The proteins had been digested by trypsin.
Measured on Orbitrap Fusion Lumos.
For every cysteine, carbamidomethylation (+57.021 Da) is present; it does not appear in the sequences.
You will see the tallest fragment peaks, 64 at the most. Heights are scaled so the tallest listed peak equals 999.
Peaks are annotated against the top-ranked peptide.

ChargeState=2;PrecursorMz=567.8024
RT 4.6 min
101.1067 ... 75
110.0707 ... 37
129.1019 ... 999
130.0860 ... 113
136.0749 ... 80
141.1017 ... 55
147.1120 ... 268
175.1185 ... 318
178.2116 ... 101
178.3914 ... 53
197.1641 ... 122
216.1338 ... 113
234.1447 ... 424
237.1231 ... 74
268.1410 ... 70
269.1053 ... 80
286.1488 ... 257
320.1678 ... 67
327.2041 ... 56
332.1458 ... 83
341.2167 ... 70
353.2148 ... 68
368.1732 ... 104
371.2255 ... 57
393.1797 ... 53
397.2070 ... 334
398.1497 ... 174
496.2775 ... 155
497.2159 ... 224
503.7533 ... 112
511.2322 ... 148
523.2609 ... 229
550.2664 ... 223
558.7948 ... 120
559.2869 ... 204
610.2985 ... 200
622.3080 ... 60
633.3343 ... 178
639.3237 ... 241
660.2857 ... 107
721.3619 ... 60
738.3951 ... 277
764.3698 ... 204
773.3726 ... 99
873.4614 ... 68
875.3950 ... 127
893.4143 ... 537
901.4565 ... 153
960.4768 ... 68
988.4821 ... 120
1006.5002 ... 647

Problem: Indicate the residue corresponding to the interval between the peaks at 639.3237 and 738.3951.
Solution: The two peaks differ by 99.0714; this matches valine (V), residue mass 99.0684.

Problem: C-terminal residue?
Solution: Lysine (K)

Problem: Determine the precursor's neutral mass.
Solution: (m/z − 1.00728) × 2 = 1133.590 Da.

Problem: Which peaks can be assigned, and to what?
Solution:
147.11 → y1+ +K
234.14 → y2+ +S
397.21 → y3+ +Y
496.28 → y4+ +V
633.33 → y5+ +H
764.37 → y6+ +M
893.41 → y7+ +E
1006.50 → y8+ +L
503.75 → y8++
371.23 → b3+ +KLE
639.32 → b5+ +MH
320.17 → b5++
738.40 → b6+ +V
901.46 → b7+ +Y
988.48 → b8+ +S
129.10 → y1-H2O+
130.09 → y1-NH3+
216.13 → y2-H2O+
875.40 → y7-H2O+
353.21 → b3-H2O+
622.31 → b5-NH3+
721.36 → b6-NH3+
101.11 → a1+
873.46 → a7+
558.79 → p-H2O++
559.29 → p-NH3++
269.11 → internal MH
368.17 → internal MHV
398.15 → internal EMH
497.22 → internal EMHV
511.23 → internal LEMH
110.07 → imm H
136.07 → imm Y

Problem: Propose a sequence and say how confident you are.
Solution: KLEMHVYSK (99%)

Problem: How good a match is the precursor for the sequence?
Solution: Calculated m/z 567.8024 implies an error of -0.1 ppm.